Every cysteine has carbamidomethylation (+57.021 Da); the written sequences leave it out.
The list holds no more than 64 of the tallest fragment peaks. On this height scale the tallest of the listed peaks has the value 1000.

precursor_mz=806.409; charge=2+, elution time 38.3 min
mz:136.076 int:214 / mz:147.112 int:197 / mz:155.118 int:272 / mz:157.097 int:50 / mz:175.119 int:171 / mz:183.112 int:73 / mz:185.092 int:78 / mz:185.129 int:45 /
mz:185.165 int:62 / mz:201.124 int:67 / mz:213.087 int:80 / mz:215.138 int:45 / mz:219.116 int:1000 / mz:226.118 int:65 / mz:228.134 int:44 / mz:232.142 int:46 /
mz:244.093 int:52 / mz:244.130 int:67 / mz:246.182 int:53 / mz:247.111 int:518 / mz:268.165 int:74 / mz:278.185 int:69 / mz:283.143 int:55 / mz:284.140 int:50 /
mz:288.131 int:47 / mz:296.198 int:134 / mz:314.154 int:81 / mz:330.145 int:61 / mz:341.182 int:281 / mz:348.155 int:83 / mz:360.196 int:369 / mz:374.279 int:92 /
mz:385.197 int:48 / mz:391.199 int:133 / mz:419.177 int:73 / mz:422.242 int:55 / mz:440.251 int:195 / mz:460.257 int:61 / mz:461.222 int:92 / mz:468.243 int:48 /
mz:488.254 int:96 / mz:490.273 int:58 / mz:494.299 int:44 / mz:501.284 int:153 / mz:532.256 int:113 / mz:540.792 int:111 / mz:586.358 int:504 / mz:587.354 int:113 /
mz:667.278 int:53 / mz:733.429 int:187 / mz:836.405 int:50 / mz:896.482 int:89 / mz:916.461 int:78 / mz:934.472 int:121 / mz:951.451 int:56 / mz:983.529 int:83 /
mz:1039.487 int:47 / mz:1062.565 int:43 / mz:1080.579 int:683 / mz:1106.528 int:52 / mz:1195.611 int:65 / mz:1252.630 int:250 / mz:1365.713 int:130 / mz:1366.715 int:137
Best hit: M(ox)VIGDPSYFPDKVK (high)
Molecular formula: C74H114N16O22S; Order taken from the database: M1-V2, P10-D11
Annotated peaks:
mz,ion
219.116,a2+
1080.579,y9+
247.111,b2+
586.358,y5+
360.196,b3+
341.182,internal PDK
1252.630,y11+
136.076,immonium Y
147.112,y1+
440.251,internal PDKV
733.429,y6+
1366.715,y12+ isotope
296.198,b3-CH4SO+
1365.713,y12+
540.792,y9++
488.254,internal FPDK
374.279,y3+
896.482,y7+
348.155,internal PSY
983.529,y8+
213.087,internal DP
185.092,internal PS
183.112,b2-CH4SO+
244.130,internal DK
1195.611,y10+
330.145,internal PSY-H2O
246.182,y2+
157.097,internal PS-CO
1062.565,y9-H2O+

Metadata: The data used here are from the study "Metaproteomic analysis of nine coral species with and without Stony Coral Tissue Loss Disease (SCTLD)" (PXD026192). The sample: organism: Meandrina meandrites; material: coral nubbin (tissue with skeleton). Digestion was done with trypsin. Data acquired on Orbitrap Fusion Lumos.